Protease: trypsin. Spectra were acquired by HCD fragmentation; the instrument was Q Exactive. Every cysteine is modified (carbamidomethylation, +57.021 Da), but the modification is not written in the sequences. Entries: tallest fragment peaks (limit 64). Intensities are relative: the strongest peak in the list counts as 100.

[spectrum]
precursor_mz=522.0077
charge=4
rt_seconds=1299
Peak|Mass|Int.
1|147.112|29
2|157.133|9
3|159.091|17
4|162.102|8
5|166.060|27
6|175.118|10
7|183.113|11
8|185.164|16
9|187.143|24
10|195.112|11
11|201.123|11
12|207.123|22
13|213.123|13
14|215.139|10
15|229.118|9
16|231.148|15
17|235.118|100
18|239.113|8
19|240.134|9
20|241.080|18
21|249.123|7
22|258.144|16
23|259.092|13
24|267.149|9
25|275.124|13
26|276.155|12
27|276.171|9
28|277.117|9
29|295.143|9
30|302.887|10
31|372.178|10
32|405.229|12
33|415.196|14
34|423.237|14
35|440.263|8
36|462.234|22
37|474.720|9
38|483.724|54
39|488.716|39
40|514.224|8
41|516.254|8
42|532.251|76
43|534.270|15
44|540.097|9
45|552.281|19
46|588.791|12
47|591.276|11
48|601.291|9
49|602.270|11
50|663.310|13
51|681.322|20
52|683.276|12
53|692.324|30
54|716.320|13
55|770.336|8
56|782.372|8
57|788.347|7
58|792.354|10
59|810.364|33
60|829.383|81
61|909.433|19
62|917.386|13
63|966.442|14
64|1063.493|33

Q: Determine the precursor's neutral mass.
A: First m/z − 1.00728, then × 4: 2084.002 Da.

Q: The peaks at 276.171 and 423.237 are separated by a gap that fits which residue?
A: The gap amounts to 147.066; the matching residue is phenylalanine (F) at residue mass 147.068.

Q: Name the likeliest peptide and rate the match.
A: KFFQ[Deamidated]EEVIPHHTEWEK - very strong

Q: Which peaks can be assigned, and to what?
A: 235.118 int PH; 829.383 y6; 532.251 y8 2+; 483.724 y7 2+; 1063.493 y8; 810.364 b6; 692.324 y5; 147.112 y1; 462.234 y3; 207.123 int PH-CO; 681.322 b5; 909.433 b7; 552.281 b4; 241.080 int Q[Deamidated]E-H2O; 159.091 imm(W); 258.144 y2-H2O; 534.270 b4-H2O; 966.442 y7; 423.237 b3; 415.196 y6 2+; 259.092 int Q[Deamidated]E; 275.124 int HH; 663.310 b5-H2O; 405.229 b3-H2O; 588.791 y9 2+; 276.155 y2; 602.270 int PHHTE; 591.276 y4; 201.123 int EV-CO; 792.354 b6-H2O; 372.178 int PHH; 277.117 int FQ[Deamidated]; 267.149 int FF-CO; 276.171 b2; 229.118 int EV; 474.720 y7-H2O 2+; 295.143 int FF; 239.113 int HT; 782.372 a6; 788.347 int PHHTEW; 249.123 int FQ[Deamidated]-CO

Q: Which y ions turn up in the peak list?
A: y1, y2, y3, y4, y5, y6, y7, y8 and y9.

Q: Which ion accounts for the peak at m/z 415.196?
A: m/z 415.196 is labelled y6 2+, which refers to the last 6 residues (HTEWEK), charge 2+.